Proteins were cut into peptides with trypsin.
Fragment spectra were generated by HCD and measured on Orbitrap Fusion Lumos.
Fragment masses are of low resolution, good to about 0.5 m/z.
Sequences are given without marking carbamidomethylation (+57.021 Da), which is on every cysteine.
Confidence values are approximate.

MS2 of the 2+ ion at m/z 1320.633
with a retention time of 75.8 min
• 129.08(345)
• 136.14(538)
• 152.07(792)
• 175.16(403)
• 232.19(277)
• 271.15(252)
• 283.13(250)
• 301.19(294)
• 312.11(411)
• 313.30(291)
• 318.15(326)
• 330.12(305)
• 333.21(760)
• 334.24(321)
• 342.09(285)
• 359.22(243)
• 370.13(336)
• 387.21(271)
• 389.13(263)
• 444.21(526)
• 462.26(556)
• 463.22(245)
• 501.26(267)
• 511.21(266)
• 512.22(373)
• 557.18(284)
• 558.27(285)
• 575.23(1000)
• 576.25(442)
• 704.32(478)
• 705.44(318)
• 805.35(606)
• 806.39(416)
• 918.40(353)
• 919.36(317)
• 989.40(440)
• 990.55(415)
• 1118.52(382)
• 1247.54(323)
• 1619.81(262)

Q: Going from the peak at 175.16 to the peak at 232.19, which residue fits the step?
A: Between the peaks lies a gap of 57.03, matching glycine (G), for which the residue mass is 57.02.

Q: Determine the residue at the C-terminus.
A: Arginine (R).

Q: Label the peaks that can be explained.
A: [(175.16, "y1"), (232.19, "y2"), (333.21, "y3"), (462.26, "y4"), (575.23, "y5"), (704.32, "y6"), (805.35, "y7"), (918.40, "y8"), (989.40, "y9"), (1118.52, "y10"), (1247.54, "y11"), (301.19, "b3"), (444.21, "y4-H2O"), (557.18, "y5-H2O"), (558.27, "y5-NH3"), (283.13, "b3-H2O"), (370.13, "b4-H2O"), (576.25, "y5 M+1")]

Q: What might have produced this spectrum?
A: SVNSM[Oxidation]GLGIM[Oxidation]GGGSLEEALTELETGR
Estimated probability: 0.99